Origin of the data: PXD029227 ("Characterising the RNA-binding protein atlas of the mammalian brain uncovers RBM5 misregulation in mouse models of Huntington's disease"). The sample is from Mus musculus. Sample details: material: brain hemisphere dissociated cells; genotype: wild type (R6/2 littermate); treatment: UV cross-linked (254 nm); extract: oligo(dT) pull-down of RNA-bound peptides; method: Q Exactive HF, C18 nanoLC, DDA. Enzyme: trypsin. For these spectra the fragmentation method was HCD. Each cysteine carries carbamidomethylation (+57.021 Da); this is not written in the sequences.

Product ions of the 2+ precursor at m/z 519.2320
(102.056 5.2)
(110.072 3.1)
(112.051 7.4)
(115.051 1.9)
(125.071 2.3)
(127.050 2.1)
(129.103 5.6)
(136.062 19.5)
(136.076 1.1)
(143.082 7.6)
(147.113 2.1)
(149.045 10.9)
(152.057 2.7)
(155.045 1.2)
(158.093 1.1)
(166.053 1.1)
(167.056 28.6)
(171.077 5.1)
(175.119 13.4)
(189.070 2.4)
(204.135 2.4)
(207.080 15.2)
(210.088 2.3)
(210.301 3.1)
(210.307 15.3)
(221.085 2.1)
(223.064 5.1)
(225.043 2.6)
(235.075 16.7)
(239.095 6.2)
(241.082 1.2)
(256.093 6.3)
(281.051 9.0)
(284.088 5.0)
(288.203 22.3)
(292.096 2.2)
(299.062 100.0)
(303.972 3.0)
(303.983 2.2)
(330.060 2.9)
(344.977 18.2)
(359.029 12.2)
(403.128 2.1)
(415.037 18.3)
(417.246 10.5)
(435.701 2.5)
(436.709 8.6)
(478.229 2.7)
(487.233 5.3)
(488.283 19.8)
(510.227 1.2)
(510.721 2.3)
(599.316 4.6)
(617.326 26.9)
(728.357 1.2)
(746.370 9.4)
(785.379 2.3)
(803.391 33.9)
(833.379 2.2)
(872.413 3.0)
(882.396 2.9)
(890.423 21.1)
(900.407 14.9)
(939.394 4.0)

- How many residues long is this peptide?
  Number of residues: 9.

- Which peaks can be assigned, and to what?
  imm E 102.056 | y(1)-NH3 158.093 | b(2)-CH4SO 171.077 | y(1) 175.119 | a(2) 207.080 | b(2) 235.075 | y(2) 288.203 | b(3) 292.096 | b(4)-H2O 403.128 | y(3) 417.246 | y(8)-H2O 2+ 436.709 | p-CH4SO 2+ 487.233 | y(4) 488.283 | p-H2O 2+ 510.227 | p-NH3 2+ 510.721 | y(5)-H2O 599.316 | y(5) 617.326 | y(6)-H2O 728.357 | y(6) 746.370 | y(7)-H2O 785.379 | y(7) 803.391 | y(8)-H2O 872.413 | y(8) 890.423

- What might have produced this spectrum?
  M(ox)SGEEAEIR, probability 99%